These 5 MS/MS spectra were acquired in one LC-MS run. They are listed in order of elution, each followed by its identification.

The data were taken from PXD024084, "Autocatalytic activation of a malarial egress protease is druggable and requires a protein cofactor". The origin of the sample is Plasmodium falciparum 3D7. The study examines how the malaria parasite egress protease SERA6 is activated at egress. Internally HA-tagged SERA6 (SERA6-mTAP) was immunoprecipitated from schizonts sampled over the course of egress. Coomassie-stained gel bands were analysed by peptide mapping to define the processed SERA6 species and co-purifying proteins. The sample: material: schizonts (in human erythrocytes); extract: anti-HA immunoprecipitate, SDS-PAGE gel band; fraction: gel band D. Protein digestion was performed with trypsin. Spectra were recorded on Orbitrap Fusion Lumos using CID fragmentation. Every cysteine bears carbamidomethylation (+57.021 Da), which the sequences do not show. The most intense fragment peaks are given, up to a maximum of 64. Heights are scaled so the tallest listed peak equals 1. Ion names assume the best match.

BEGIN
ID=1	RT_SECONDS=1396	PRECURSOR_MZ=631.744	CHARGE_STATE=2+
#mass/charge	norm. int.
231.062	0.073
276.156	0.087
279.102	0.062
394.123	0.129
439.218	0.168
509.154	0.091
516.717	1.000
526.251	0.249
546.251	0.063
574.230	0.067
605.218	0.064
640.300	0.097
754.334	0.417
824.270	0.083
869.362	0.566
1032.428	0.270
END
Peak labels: 276.156 (y2), 439.218 (y3), 526.251 (y4), 640.300 (y5), 754.334 (y6), 869.362 (y7), 1032.428 (y8), 516.717 (y8²⁺), 574.230 (y9²⁺), 231.062 (b2), 394.123 (b3), 509.154 (b4), 824.270 (b7)
Call: DDYDNNSYEK (confidence 0.99)

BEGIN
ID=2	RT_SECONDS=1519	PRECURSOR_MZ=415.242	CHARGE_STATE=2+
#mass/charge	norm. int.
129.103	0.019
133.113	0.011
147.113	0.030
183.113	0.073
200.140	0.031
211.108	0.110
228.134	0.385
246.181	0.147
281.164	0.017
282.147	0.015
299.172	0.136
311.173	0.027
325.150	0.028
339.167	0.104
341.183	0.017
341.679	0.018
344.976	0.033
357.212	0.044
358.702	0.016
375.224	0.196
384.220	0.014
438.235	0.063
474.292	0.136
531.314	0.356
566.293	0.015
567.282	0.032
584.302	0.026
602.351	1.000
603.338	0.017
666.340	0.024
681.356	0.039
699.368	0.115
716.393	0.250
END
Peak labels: 147.113 (y1), 246.181 (y2), 375.224 (y3), 602.351 (y5), 716.393 (y6), 358.702 (y6²⁺), 228.134 (b2), 584.302 (b5), 129.103 (y1-H2O), 357.212 (y3-H2O), 699.368 (y6-NH3), 211.108 (b2-NH3), 325.150 (b3-NH3), 438.235 (b4-NH3), 566.293 (b5-H2O), 567.282 (b5-NH3), 666.340 (b6-NH3), 200.140 (a2)
Call: INNIEVK (confidence 0.99)

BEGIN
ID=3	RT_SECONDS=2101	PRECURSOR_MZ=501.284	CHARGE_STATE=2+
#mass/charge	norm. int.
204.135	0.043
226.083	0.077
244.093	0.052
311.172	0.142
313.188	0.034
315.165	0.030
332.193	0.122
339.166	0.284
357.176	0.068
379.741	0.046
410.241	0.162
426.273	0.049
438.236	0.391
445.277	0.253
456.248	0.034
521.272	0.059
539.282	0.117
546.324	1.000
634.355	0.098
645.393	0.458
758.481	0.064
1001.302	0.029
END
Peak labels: 204.135 (y2), 332.193 (y3), 445.277 (y4), 546.324 (y5), 645.393 (y6), 758.481 (y7), 379.741 (y7²⁺), 244.093 (b2), 357.176 (b3), 456.248 (b4), 315.165 (y3-NH3), 226.083 (b2-H2O), 339.166 (b3-H2O), 438.236 (b4-H2O), 539.282 (b5-H2O)
Call: ENIVTLQGK (confidence 0.99)

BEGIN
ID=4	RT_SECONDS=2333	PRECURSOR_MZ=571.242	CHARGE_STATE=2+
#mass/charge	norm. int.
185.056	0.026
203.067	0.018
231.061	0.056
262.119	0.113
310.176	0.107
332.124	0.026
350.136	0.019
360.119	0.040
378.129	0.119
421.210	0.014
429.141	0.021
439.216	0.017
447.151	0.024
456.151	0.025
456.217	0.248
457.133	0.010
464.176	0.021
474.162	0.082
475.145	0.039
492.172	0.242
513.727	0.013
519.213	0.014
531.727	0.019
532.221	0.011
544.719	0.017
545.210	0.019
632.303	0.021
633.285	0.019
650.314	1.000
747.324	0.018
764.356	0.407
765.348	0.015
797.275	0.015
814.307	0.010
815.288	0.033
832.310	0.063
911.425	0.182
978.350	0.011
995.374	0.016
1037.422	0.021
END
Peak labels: 310.176 (y2), 439.216 (y3), 650.314 (y5), 764.356 (y6), 911.425 (y7), 456.217 (y7²⁺), 513.727 (y8²⁺), 231.061 (b2), 378.129 (b3), 492.172 (b4), 832.310 (b7), 995.374 (b8), 421.210 (y3-H2O), 632.303 (y5-H2O), 633.285 (y5-NH3), 747.324 (y6-NH3), 360.119 (b3-H2O), 474.162 (b4-H2O), 475.145 (b4-NH3), 814.307 (b7-H2O), 815.288 (b7-NH3), 978.350 (b8-NH3), 203.067 (a2), 350.136 (a3), 464.176 (a4), 262.119 (FN internal)
Call: DDFNPNEYK (confidence 0.99)

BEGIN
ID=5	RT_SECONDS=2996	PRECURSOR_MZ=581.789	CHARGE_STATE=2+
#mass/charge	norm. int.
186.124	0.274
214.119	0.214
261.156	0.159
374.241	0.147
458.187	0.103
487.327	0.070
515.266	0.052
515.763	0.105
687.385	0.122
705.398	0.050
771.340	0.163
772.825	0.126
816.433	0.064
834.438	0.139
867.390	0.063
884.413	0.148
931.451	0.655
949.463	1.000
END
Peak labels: 261.156 (y2), 374.241 (y3), 487.327 (y4), 705.398 (y5), 834.438 (y6), 949.463 (y7), 214.119 (b2), 458.187 (b4), 816.433 (y6-H2O), 931.451 (y7-H2O), 515.763 (y8-H2O²⁺), 771.340 (b6-H2O), 884.413 (b7-H2O), 186.124 (a2)
Call: NVDEW[+31.9898]ILNK (confidence 0.90)